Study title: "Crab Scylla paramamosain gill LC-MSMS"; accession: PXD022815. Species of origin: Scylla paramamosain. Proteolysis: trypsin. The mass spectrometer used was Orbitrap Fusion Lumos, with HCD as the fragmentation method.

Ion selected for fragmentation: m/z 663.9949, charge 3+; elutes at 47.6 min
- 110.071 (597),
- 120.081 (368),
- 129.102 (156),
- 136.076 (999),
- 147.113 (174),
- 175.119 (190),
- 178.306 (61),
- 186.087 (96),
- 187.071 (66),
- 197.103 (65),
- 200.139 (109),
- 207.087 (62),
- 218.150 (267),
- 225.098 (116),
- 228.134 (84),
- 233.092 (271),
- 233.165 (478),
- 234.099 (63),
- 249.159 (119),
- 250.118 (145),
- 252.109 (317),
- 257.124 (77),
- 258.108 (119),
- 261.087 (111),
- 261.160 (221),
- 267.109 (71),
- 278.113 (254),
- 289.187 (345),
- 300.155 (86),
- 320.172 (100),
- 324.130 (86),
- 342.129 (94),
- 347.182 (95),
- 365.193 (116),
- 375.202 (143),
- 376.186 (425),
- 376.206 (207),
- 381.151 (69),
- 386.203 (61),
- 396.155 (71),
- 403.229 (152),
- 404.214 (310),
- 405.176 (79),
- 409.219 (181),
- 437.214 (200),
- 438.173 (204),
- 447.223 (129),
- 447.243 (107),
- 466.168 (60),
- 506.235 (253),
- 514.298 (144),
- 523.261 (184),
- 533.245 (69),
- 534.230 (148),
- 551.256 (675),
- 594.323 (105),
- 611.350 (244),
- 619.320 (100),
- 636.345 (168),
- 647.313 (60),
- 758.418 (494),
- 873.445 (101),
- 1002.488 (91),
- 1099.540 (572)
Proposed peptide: YNYILSHPEDFPPIER [confident, 99%]
Molecular formula: C93H132N22O27 | Theoretical neutral mass: 1988.9632 Da | Precursor error: -0.2 ppm | Intensity explained: 38% | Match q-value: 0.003 | Observed mass: 1988.963 Da | Cleavage: one end was not made by the enzyme
Peak identities: 110.071 is immonium H, 120.081 is immonium F, 136.076 is immonium Y, 175.119 is y1, 250.118 is a2, 261.087 is b2-NH3, 278.113 is b2, 342.129 is internal-PED, 437.214 is b7-H2O(2+), 514.298 is y4, 594.323 is y5-NH3, 611.350 is y5, 758.418 is y6, 873.445 is y7, 1002.488 is y8, 1099.540 is y9